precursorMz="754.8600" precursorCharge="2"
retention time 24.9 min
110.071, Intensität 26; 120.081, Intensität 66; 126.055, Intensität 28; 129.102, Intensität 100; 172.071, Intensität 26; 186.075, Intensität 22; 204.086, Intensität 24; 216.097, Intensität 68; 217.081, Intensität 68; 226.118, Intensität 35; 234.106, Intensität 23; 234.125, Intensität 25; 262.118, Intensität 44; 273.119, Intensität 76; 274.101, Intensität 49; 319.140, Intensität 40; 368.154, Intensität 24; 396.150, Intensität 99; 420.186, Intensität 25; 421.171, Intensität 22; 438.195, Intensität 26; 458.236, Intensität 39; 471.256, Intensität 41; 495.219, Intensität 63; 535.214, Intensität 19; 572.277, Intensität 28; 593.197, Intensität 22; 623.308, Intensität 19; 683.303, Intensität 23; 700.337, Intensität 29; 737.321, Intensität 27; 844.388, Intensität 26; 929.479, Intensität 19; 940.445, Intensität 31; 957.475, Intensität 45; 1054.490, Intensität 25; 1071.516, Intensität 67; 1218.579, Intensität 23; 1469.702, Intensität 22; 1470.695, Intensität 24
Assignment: SNKGANQSGINFGNT [0.99]
Modifications: none; Matched intensity: 62%; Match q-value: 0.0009; Organism: Diaphorina citri
Annotation:
immonium F 120.081
internal GN 172.071
y2-H2O 216.097
y2-NH3 217.081
y2 234.106
internal NF-CO 234.125
internal NF 262.118
y3-H2O 273.119
y3-NH3 274.101
internal NFG 319.140
y4-H2O 420.186
y4-NH3 421.171
y4 438.195
b5 458.236
y5-NH3 535.214
b6 572.277
b7-NH3 683.303
b7 700.337
b9 844.388
a10 929.479
b10-NH3 940.445
b10 957.475
b11-NH3 1054.490
b11 1071.516
b12 1218.579

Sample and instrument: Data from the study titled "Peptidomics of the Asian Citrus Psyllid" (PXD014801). Taxonomy: Diaphorina citri. There was no protease digestion in this experiment. Instrument | Orbitrap Fusion Lumos.